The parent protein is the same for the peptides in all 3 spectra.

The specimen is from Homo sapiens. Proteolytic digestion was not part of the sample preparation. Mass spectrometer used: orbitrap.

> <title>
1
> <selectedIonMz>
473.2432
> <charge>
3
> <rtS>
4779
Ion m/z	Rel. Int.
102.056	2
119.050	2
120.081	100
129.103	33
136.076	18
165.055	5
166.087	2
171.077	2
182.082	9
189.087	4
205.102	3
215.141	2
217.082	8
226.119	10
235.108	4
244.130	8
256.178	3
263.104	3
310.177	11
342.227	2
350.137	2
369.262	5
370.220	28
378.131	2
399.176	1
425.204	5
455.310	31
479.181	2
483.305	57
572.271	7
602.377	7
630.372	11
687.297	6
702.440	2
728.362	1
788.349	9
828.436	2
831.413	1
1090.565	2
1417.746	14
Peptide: RVNLFTDFDKY (99%)
Interpreted peaks: 120.081: imm F, 136.076: imm Y, 182.082: y1, 189.087: int(TD-CO), 217.082: int(TD), 235.108: int(DF-CO), 244.130: int(DK), 256.178: b2, 263.104: int(DF), 310.177: y2, 342.227: a3, 370.220: b3, 378.131: int(DFD), 425.204: y3, 455.310: a4, 479.181: int(TDFD), 483.305: b4, 572.271: y4, 602.377: a5, 630.372: b5, 687.297: y5, 788.349: y6, 828.436: b7-H2O

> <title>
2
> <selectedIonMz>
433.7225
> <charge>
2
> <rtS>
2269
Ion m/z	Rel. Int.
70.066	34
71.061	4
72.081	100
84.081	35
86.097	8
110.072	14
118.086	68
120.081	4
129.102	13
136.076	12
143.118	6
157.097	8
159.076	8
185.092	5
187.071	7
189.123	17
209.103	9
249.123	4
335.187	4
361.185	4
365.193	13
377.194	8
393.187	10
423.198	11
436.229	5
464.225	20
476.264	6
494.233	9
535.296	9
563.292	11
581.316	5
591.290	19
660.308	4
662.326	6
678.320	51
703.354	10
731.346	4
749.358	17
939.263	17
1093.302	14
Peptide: SPAHAVDAV (99%)
Interpreted peaks: 70.066: imm P, 72.081: imm V, 110.072: imm H, 118.086: y1, 157.097: a2, 159.076: int(DA-CO), 185.092: b2, 187.071: int(DA), 189.123: y2, 209.103: int(AH), 365.193: a4, 377.194: int(PAHA), 393.187: b4, 423.198: int(HAVD), 436.229: a5, 464.225: b5, 476.264: int(PAHAV), 535.296: a6, 563.292: b6, 591.290: int(PAHAVD), 660.308: b7-H2O, 678.320: b7, 731.346: b8-H2O, 749.358: b8

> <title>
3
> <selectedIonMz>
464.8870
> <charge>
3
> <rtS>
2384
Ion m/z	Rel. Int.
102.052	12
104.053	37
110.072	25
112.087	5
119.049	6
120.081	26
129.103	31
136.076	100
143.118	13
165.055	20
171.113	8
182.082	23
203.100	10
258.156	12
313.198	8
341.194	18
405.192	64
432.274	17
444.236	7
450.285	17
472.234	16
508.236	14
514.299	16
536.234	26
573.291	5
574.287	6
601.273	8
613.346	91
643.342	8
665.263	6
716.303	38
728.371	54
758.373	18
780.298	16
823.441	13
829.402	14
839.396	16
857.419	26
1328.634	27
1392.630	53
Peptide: RTM(ox)MEDFRKY (98%)
Interpreted peaks: 104.053: imm M, 112.087: imm R-NH3, 120.081: imm F, 136.076: imm Y, 182.082: y1, 203.100: b3++, 258.156: b2, 341.194: b3-CH4SO, 405.192: b3, 432.274: int(FRK), 472.234: b4-CH4SO, 508.236: a4, 536.234: b4, 601.273: b5-CH4SO, 613.346: y4, 716.303: b6-CH4SO, 728.371: y5, 780.298: b6, 839.396: y6-H2O, 857.419: y6

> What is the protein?
Eukaryotic translation initiation factor 3 subunit B (EIF3B, P55884).

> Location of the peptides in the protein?
SPAHAVDAV (239-247), RVNLFTDFDKY (262-272), RTMMEDFRKY (751-760).

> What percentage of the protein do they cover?
30 of 814 amino acid residues (4%).